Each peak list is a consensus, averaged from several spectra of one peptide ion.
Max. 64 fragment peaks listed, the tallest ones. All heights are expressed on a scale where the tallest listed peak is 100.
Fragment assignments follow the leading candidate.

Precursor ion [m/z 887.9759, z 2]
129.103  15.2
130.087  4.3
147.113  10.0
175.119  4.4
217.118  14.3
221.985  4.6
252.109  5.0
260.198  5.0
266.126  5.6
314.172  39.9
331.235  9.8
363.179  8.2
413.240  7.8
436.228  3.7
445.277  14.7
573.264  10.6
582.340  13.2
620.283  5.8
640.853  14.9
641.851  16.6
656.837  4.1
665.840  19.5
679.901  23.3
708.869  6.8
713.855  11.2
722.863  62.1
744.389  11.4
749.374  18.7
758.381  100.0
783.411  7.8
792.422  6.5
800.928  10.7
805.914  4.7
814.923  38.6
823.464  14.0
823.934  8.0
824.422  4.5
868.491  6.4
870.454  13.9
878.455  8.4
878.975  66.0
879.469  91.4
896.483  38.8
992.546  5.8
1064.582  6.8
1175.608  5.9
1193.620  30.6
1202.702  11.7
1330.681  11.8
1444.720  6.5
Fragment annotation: 147.11 y1, 260.20 y2, 331.24 y3, 445.28 y4, 582.34 y5, 879.47 y8, 992.55 y9, 1202.70 y11, 679.90 y12++, 823.46 y15++, 573.26 b5, 783.41 b7, 896.48 b8, 1064.58 b10, 1193.62 b11, 1330.68 b12, 665.84 b12++, 1444.72 b13, 722.86 b13++, 758.38 b14++, 814.92 b15++, 129.10 y1-H2O, 130.09 y1-NH3, 1175.61 b11-H2O, 656.84 b12-H2O++, 713.86 b13-H2O++, 749.37 b14-H2O++, 805.91 b15-H2O++, 868.49 a8, 878.98 precursor-H2O++, 252.11 int. HN, 436.23 int. HNAL, 620.28 int. PAEHNA
Candidate peptides:
#1 EATDRPLLPAEHNALK (99%)
Chemical formula: C77H127N23O25
Theoretical neutral mass: 1773.9373 Da
Intensity explained: 79%
Source protein: Flagellar regulator flk (flk, P15286)
Protein positions: 158-173
Residues the ladder does not order: A2-D4, P6-L7, P9-A10

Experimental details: The biological source of the sample is Escherichia coli. The spectra were recorded with HCD fragmentation.